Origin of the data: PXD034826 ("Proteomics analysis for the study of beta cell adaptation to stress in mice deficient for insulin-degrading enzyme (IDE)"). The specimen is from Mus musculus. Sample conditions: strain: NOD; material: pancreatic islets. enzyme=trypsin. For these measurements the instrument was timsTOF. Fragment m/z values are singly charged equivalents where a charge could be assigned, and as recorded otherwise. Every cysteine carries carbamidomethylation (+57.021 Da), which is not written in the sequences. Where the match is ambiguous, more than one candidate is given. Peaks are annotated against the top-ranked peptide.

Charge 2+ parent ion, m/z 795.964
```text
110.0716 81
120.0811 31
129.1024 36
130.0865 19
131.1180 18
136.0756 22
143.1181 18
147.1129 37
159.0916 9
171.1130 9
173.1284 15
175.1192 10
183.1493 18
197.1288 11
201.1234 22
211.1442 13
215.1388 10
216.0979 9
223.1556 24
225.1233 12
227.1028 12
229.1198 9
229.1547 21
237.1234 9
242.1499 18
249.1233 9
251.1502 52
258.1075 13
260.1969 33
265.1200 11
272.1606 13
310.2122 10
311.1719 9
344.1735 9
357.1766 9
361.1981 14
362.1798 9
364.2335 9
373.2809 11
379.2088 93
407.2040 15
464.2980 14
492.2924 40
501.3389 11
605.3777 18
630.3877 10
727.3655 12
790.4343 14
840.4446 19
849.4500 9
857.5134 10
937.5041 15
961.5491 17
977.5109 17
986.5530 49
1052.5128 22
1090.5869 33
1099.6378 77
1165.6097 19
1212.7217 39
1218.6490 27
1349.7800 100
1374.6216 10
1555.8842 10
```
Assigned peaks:
* 147.1129 = y1+ +K
* 260.1969 = y2+ +L
* 373.2809 = y3+ +I
* 501.3389 = y4+ +Q
* 630.3877 = y5+ +E
* 857.5134 = y7+ +QV
* 986.5530 = y8+ +E
* 1099.6378 = y9+ +I
* 1212.7217 = y10+ +L
* 1349.7800 = y11+ +H
* 242.1499 = b2+ +LQ
* 379.2088 = b3+ +H
* 492.2924 = b4+ +L
* 605.3777 = b5+ +I
* 961.5491 = b8+ +EQV
* 1090.5869 = b9+ +E
* 1218.6490 = b10+ +Q
* 129.1024 = y1-H2O+
* 130.0865 = y1-NH3+
* 225.1233 = b2-NH3+
* 361.1981 = b3-H2O+
* 362.1798 = b3-NH3+
* 464.2980 = a4+
* 201.1234 = internal-VE-CO
* 223.1556 = internal-HL-CO
* 229.1198 = internal-VE
* 251.1502 = internal-HL
* 258.1075 = internal-EQ
* 357.1766 = internal-EQV
* 364.2335 = internal-HLI
* 110.0716 = imm. H
Possible identities:
1. LQHLIEQVEQILK (99%)
PTMs: none | Calculated monoisotopic mass: 1589.9141 Da | Matched intensity: 67% | Backbone bonds with an ion: 10 of 12 | From protein: Transmembrane emp24 domain-containing protein 11 (Tmed11, Q9D2R4) | Position in protein: 148-160 | Taxon: Mus musculus | Observed mass: 1589.913 Da | Order taken from the database: L1-Q2, Q7-V8